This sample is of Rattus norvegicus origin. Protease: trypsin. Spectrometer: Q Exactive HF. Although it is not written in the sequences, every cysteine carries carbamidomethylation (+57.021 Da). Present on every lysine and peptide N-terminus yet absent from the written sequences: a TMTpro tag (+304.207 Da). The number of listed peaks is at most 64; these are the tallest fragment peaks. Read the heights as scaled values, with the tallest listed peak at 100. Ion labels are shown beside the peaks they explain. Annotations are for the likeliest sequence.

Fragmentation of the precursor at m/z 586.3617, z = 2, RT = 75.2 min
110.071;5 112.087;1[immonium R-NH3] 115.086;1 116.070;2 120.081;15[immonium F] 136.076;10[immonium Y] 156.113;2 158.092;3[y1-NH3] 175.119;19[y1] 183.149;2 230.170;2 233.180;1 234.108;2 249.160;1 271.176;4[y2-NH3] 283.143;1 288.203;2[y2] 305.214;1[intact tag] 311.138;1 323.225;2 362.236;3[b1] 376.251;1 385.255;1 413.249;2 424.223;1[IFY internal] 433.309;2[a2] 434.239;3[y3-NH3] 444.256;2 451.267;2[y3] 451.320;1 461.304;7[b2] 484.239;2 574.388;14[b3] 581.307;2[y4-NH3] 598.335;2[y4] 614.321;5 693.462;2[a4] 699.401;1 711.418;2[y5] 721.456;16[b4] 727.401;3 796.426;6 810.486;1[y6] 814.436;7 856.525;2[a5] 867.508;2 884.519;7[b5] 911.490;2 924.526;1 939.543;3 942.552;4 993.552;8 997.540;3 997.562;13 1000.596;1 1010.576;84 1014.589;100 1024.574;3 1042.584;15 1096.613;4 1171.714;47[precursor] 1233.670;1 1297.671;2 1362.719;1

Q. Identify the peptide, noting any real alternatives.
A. GVIFYLR 0.99